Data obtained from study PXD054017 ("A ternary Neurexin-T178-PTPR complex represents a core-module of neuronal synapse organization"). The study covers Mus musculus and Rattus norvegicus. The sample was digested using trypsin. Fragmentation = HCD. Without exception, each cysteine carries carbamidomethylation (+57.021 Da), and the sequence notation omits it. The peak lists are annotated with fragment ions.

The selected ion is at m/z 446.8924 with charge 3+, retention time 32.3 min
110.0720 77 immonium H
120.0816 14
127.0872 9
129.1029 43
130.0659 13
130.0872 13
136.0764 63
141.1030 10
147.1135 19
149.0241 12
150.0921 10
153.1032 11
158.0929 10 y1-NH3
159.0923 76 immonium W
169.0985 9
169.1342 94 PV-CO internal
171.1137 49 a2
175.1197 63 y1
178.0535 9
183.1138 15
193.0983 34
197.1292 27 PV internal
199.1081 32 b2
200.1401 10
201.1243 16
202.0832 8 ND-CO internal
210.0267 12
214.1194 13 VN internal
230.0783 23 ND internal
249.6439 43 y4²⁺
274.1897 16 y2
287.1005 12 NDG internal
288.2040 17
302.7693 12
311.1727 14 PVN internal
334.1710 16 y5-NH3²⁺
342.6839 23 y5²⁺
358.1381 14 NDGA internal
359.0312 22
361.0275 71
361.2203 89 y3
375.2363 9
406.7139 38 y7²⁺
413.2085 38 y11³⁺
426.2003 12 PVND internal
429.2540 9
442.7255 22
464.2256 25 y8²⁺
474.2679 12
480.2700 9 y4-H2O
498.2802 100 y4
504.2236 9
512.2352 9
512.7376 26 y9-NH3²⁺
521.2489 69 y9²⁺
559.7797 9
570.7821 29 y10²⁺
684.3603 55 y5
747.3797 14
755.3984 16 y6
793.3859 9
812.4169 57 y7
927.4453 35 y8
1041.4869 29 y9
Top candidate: TPVNDGAWHSVR, probability 99%
PTMs: none
Chemical formula: C58H87N19O18
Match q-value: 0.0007
Termini: one end was not made by the enzyme
Order taken from the database: none